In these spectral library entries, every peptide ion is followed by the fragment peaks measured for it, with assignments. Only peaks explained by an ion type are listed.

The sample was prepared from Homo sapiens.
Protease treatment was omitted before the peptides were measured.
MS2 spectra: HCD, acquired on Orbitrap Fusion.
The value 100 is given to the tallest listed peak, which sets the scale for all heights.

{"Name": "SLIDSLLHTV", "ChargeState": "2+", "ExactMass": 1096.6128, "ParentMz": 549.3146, "mzs": [86.096, 110.071, 118.086, 173.128, 183.113, 201.124, 203.066, 219.134, 223.155, 229.118, 239.114, 251.150, 298.140, 314.208, 316.151, 338.183, 356.193, 364.234, 411.224, 429.235, 440.251, 449.256, 451.266, 469.277, 490.775, 516.266, 540.310, 582.362, 611.341, 629.351, 651.383, 669.394, 742.435, 766.410, 784.420, 879.493, 897.504], "intensities": [72, 28, 2, 100, 2, 52, 2, 8, 2, 7, 9, 8, 8, 11, 8, 17, 23, 2, 2, 8, 2, 14, 7, 11, 2, 3, 7, 5, 3, 4, 6, 16, 4, 10, 47, 14, 55], "assignment": ["imm. L/I", "imm. H", "y1", "a2", "b2-H2O", "b2", "internal DS", "y2", "internal LH-CO", "internal ID", "internal HT", "internal LH", "internal IDS-H2O", "b3", "internal IDS", "y3-H2O", "y3", "internal LLH", "b4-H2O", "b4", "b8^2", "y8^2", "y4-H2O", "y4", "b9^2", "b5", "precursor-H2O^2", "y5", "b6-H2O", "b6", "y6-H2O", "y6", "b7", "y7-H2O", "y7", "b8", "y8"]}
Confidence in the match: very strong

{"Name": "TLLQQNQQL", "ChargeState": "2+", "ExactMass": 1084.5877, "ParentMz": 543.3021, "mzs": [84.044, 86.096, 101.071, 132.102, 187.144, 197.128, 215.139, 242.150, 243.109, 243.134, 257.124, 260.160, 310.213, 328.223, 370.208, 371.167, 456.281, 485.235, 502.261, 534.295, 534.788, 584.340, 613.296, 630.319, 698.381, 758.377, 809.416, 826.439, 937.470, 954.496], "intensities": [49, 100, 39, 27, 90, 21, 70, 39, 11, 23, 10, 23, 11, 22, 10, 15, 29, 7, 14, 8, 33, 27, 7, 12, 13, 13, 10, 27, 7, 17], "assignment": ["imm. Q-NH3", "imm. L/I", "imm. Q", "y1", "a2", "b2-H2O", "b2", "y2-H2O", "internal QN", "y2-NH3", "internal QQ", "y2", "b3-H2O", "b3", "y3-H2O", "internal QQN", "b4", "y4-NH3", "y4", "precursor-H2O^2", "precursor-NH3^2", "b5", "y5-NH3", "y5", "b6", "y6", "b7-NH3", "b7", "b8-NH3", "b8"]}
Confidence in the match: very strong

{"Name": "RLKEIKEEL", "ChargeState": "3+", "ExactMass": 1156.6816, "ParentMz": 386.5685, "mzs": [84.044, 84.081, 86.096, 102.055, 112.087, 132.102, 240.135, 241.083, 242.186, 242.198, 243.134, 253.167, 255.164, 258.146, 259.093, 264.170, 270.193, 320.712, 371.233, 380.566, 381.262, 384.760, 398.289, 440.276, 449.281, 499.337, 500.274, 504.799, 509.322, 513.803, 518.284, 527.332, 612.422, 631.369, 640.417, 768.512], "intensities": [29, 77, 100, 27, 14, 40, 15, 5, 6, 28, 8, 11, 10, 7, 6, 17, 39, 6, 40, 31, 12, 10, 36, 18, 12, 16, 8, 7, 10, 57, 18, 34, 12, 10, 13, 6], "assignment": ["imm. E-H2O", "imm. K-NH3", "imm. L/I", "imm. E", "imm. R-NH3", "y1", "internal KE-H2O", "internal EE-H2O", "internal LK", "a2", "y2-H2O", "b2-NH3", "b4-H2O^2", "internal KE", "internal EE", "b4^2", "b2", "b5^2", "internal LKE", "precursor-H2O^3", "b3-NH3", "b6^2", "b3", "b7-H2O^2", "b7^2", "a4", "y4-H2O", "b8-H2O^2", "b4-H2O", "b8^2", "y4", "b4", "a5", "y5", "b5", "b6"]}
Confidence in the match: very strong

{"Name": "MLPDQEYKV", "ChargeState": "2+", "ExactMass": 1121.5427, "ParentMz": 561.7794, "mzs": [84.044, 84.081, 86.096, 101.071, 102.055, 104.053, 118.086, 136.076, 185.092, 213.087, 217.137, 230.114, 244.093, 245.132, 246.181, 258.108, 292.166, 341.145, 373.136, 409.244, 421.171, 439.716, 470.188, 496.259, 633.250, 649.318, 666.344, 761.345, 781.370, 877.375, 878.422], "intensities": [3, 14, 46, 5, 3, 18, 5, 18, 4, 8, 81, 3, 7, 35, 7, 3, 3, 12, 4, 3, 3, 72, 14, 3, 13, 3, 5, 6, 9, 3, 100], "assignment": ["imm. E-H2O", "imm. K-NH3", "imm. L/I", "imm. Q", "imm. E", "imm. M", "y1", "imm. Y", "internal PD-CO", "internal PD", "a2", "internal QE-CO", "internal DQ", "b2", "y2", "internal QE", "internal YK", "internal PDQ", "internal DQE", "y3", "internal QEY", "y7^2", "internal PDQE", "y8^2", "internal PDQEY", "y5-NH3", "y5", "internal PDQEYK", "y6", "b7", "y7"]}
Confidence in the match: very strong

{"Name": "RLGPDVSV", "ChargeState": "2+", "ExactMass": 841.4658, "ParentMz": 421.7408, "mzs": [86.096, 112.087, 118.086, 127.087, 155.082, 187.108, 205.118, 213.087, 242.198, 253.166, 270.109, 270.193, 310.188, 319.685, 327.213, 354.196, 363.201, 412.735, 424.267, 522.267, 539.294, 610.367, 638.362, 697.399, 707.383, 725.393], "intensities": [7, 4, 47, 1, 1, 6, 49, 3, 2, 3, 2, 3, 2, 2, 8, 6, 13, 6, 3, 10, 100, 4, 70, 8, 15, 45], "assignment": ["imm. L/I", "imm. R-NH3", "y1", "internal GP-CO", "internal GP", "y2-H2O", "y2", "internal PD", "a2", "b2-NH3", "internal GPD", "b2", "b3-NH3", "b6^2", "b3", "b7-H2O^2", "b7^2", "precursor-H2O^2", "b4", "b5-NH3", "b5", "a6", "b6", "a7", "b7-H2O", "b7"]}
Confidence in the match: very strong

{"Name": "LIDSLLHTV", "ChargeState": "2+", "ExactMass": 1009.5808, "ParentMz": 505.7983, "mzs": [86.096, 110.071, 118.086, 199.181, 201.123, 203.066, 219.134, 223.156, 227.176, 229.118, 239.114, 251.150, 298.140, 316.150, 338.182, 342.202, 352.198, 356.193, 411.224, 429.235, 451.267, 469.277, 496.793, 524.310, 542.320, 582.362, 651.382, 655.403, 669.393, 766.409, 784.420, 792.463, 879.495, 897.503], "intensities": [100, 26, 4, 56, 2, 2, 3, 2, 26, 4, 7, 7, 7, 5, 13, 5, 1, 14, 2, 4, 5, 8, 6, 1, 3, 3, 2, 1, 8, 11, 68, 2, 2, 6], "assignment": ["imm. L/I", "imm. H", "y1", "a2", "y2-H2O", "internal DS", "y2", "internal LH-CO", "b2", "internal ID", "internal HT", "internal LH", "internal IDS-H2O", "internal IDS", "y3-H2O", "b3", "internal LHT", "y3", "b4-H2O", "b4", "y4-H2O", "y4", "precursor-H2O^2", "b5-H2O", "b5", "y5", "y6-H2O", "b6", "y6", "y7-H2O", "y7", "b7", "y8-H2O", "y8"]}
Confidence in the match: very strong